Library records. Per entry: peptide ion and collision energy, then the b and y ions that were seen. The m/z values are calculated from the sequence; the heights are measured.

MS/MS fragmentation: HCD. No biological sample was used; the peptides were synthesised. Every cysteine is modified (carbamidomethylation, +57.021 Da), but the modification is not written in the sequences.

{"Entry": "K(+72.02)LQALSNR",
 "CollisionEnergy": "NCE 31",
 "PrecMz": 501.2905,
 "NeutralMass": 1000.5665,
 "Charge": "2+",
 "mz": [175.119,289.162,314.207,376.194,401.233,414.235,442.266,489.278,560.315,688.374,801.458],
 "intensity": [530,97,352,193,57,333,127,134,312,1000,299],
 "ann": ["y1","y2","b2","y3","y7^2+","b7^2+","b3","y4","y5","y6","y7"]}

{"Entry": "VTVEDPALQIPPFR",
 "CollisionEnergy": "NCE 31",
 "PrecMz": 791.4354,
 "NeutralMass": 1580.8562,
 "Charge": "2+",
 "mz": [175.119,201.123,300.192,419.240,429.234,516.293,519.808,544.261,577.322,629.377,641.843,712.351,757.436,825.435,870.520,941.557,953.494,1038.609,1066.578,1153.636,1163.631,1282.679,1381.747,1482.795],
 "intensity": [265,401,103,105,84,1000,39,103,29,99,12,28,163,15,93,104,74,659,7,183,14,192,34,7],
 "ann": ["y1","b2","b3","y3","b4","y4","y9^2+","b5","y10^2+","y5","y11^2+","b7","y6","b8","y7","y8","b9","y9","b10","y10","b11","y11","y12","y13"]}

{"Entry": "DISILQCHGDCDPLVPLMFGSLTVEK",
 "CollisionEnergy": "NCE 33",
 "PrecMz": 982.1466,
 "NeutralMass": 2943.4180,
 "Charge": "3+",
 "mz": [147.113,229.118,276.155,316.150,375.224,429.234,476.271,506.263,542.318,589.356,611.331,676.388,733.409,756.316,880.477,967.461,967.467,1011.518,1024.488,1124.602,1139.515,1221.655,1299.546,1320.723,1414.573,1511.625,1530.860,1624.709,1723.778],
 "intensity": [113,280,133,291,97,116,246,61,42,130,129,134,333,43,470,65,65,575,42,162,73,1000,88,38,821,38,32,152,134],
 "ann": ["y1","b2","y2","b3","y3","b4","y4","y9^2+","b5","y5","y11^2+","y6","y7","b13^2+","y8","b17^2+","b8","y9","b9","y10","b10","y11","b11","y12","b12","b13","y14","b14","b15"]}

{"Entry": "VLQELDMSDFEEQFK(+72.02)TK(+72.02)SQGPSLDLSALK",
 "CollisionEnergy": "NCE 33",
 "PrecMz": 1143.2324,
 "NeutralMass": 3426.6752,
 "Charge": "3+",
 "mz": [147.113,213.160,260.197,331.234,341.218,418.266,470.261,472.277,531.350,646.377,698.372,943.546,1000.567,1031.471,1128.626,1215.658,1415.774,1516.822],
 "intensity": [644,233,149,156,358,210,159,156,385,192,435,514,1000,160,179,732,305,469],
 "ann": ["y1","b2","y2","y3","b3","y4","b4","y9^2+","y5","y6","b6","y9","y10","b9","y11","y12","y13","y14"]}